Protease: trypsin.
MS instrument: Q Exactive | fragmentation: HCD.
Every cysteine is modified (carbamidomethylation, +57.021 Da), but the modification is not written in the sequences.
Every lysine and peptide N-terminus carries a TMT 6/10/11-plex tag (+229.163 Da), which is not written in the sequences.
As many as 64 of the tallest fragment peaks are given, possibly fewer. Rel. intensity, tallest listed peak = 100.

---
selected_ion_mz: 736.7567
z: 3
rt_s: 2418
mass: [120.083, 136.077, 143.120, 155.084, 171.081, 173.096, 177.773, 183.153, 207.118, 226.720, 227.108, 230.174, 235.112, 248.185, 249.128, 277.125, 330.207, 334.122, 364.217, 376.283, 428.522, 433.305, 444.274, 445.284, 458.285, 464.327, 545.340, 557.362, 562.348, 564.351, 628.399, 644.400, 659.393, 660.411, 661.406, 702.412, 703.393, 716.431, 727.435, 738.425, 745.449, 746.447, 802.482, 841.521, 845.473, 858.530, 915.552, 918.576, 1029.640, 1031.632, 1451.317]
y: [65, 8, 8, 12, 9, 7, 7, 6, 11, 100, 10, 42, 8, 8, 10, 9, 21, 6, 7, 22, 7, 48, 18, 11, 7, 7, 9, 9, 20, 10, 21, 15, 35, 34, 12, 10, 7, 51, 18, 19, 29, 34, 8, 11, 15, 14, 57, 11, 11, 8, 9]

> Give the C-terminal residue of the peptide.
It is lysine (K).

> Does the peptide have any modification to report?
None to report.

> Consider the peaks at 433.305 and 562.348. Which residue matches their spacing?
For a gap of 129.043, the match is glutamate (E), with residue mass 129.043.

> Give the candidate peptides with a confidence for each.
VDISTIGITSFEGPEGK
Assignment confidence: 0.99

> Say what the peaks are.
120.083 -> Imm-F; 155.084 -> int GP; 207.118 -> int SF-CO; 227.108 -> int PE; 230.174 -> cleaved tag; 235.112 -> int SF; 249.128 -> int FE-CO; 277.125 -> int FE; 330.207 -> y4 2+; 376.283 -> y1; 433.305 -> y2; 444.274 -> b2; 445.284 -> b2 M+1; 557.362 -> b3; 562.348 -> y3; 644.400 -> b4; 716.431 -> y5; 727.435 -> b5-H2O; 745.449 -> b5; 845.473 -> y6; 858.530 -> b6; 915.552 -> b7

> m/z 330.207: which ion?
Ion y4 2+ is the peak at m/z 330.207: the last 4 residues (PEGK), charge 2+.

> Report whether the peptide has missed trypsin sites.
No.